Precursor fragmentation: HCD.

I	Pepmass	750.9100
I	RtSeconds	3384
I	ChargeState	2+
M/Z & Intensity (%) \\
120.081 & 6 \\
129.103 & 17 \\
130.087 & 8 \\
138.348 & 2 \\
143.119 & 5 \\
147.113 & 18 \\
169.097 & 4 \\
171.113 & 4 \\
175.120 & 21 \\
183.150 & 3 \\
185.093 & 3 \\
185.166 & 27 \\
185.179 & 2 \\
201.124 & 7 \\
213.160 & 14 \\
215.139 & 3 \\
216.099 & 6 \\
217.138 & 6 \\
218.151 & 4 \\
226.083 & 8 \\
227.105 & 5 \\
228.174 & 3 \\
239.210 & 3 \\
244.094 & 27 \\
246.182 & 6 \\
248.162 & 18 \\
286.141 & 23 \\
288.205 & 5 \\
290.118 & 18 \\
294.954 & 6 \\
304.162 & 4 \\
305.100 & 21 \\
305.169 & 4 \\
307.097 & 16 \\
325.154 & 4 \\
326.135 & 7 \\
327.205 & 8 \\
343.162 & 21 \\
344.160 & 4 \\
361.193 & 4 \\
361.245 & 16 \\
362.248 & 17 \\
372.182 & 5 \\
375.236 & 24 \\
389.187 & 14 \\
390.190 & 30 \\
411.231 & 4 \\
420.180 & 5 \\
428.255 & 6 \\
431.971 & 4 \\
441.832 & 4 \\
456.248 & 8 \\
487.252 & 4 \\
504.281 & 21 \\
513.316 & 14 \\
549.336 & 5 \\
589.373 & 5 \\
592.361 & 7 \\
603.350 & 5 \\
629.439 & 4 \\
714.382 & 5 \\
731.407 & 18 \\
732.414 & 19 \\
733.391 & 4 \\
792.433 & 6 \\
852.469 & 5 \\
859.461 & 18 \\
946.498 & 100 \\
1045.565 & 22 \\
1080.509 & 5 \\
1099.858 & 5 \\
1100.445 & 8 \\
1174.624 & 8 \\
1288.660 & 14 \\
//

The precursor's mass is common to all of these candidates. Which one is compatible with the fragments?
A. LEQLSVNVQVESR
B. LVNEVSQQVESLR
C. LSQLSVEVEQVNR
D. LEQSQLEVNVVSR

Select B (LVNEVSQQVESLR). Looking at matched b and y ions, we get 1 for A, 14 for B, 2 for C and 1 for D.

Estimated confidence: 0.99
Peak assignments:
175.120	y1+
185.166	a2+
213.160	b2+
288.205	y2+
325.154	int(VNE-H2O)
327.205	b3+
343.162	int(VNE)
344.160	int(SQQ)
375.236	y3+
428.255	a4+
456.248	b4+
487.252	y4-NH3+
504.281	y4+
603.350	y5+
714.382	y6-NH3+
731.407	y6+
859.461	y7+
946.498	y8+
1045.565	y9+
1174.624	y10+
1288.660	y11+